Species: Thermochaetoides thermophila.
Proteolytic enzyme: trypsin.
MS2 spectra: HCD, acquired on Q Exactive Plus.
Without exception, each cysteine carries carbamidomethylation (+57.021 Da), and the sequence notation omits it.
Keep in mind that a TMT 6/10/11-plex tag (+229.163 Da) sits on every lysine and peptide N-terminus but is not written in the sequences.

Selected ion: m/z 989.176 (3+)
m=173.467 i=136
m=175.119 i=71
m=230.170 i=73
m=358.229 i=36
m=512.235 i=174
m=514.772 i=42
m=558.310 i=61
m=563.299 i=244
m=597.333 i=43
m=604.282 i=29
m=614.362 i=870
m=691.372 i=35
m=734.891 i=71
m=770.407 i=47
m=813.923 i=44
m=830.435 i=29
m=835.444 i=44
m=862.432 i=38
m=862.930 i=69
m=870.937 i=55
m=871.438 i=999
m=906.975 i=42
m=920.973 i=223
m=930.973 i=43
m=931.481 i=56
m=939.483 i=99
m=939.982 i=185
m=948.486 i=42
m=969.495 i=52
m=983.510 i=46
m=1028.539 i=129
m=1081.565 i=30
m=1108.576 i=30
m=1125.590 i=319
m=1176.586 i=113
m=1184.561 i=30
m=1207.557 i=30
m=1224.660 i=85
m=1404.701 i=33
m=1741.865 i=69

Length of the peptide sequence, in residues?
Number of residues: 27.

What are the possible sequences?
QAEQRPSVAGAGSASDVPPTTDPLTQR (high)

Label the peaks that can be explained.
b16++	871.438
y5+	614.362
y10+	1125.590
y10++	563.299
b17++	920.973
int. PPTTD	512.235
y9+	1028.539
b22++	1176.586
y11+	1224.660
tag ion	230.170
y1+	175.119
b13++	734.891
b16-NH3++	862.930
b16+	1741.865
b3+	558.310
y8+	931.481
b18++	969.495
b14++	770.407
parent-NH3+++	983.510
b15++	813.923
y5-NH3+	597.333
y9++	514.772
b16-H2O++	862.432
b1+	358.229
b12++	691.372
y7+	830.435

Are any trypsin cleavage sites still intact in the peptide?
No, none.

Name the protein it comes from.
Uncharacterized protein (CTHT_0014170, G0S1M8, Chaetomium thermophilum), residues 332 to 358.

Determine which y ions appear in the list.
y1, y5, y7, y8, y9, y10 and y11.